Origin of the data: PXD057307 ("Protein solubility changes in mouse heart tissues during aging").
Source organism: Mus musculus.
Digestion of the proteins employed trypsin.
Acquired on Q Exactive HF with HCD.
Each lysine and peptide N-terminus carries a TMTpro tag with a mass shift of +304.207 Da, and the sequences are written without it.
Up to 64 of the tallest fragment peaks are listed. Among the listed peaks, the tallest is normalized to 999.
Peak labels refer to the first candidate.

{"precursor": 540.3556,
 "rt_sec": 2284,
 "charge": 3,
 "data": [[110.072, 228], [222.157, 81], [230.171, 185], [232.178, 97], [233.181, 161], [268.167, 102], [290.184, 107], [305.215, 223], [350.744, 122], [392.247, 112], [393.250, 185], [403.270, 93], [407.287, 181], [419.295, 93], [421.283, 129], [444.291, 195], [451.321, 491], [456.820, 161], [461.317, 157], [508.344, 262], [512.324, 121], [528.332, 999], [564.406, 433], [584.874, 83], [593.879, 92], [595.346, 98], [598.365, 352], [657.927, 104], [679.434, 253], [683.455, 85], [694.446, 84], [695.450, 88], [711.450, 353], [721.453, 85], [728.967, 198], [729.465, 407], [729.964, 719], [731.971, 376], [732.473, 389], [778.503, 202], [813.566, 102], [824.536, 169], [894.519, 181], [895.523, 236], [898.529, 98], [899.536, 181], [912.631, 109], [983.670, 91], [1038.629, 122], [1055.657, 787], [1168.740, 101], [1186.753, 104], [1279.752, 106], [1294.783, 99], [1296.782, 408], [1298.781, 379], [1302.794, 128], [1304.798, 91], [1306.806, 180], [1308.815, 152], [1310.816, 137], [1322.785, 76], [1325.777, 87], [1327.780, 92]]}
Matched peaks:
451.321 → y1+
564.406 → y2+
679.434 → y3+
778.503 → y4+
461.317 → b1+
421.283 → b5++
1055.657 → b7+
528.332 → b7++
1168.740 → b8+
584.874 → b8++
598.365 → b3-NH3+
711.450 → b4-NH3+
824.536 → b5-NH3+
1038.629 → b7-NH3+
268.167 → internal-PGI
595.346 → internal-PGIIVD
305.215 → tag ion
Putative IDs:
- RPGIIVDLK, almost certain, 99%
PTMs: only the fixed ones
Formula: C62[13C]14H133N15[15N]4O18
Calculated mass: 1618.0427 Da
Matched intensity: 39%
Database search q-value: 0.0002
Protein match: Nebulette (Nebl, B7ZCI2)
Measured neutral mass: 1618.045 Da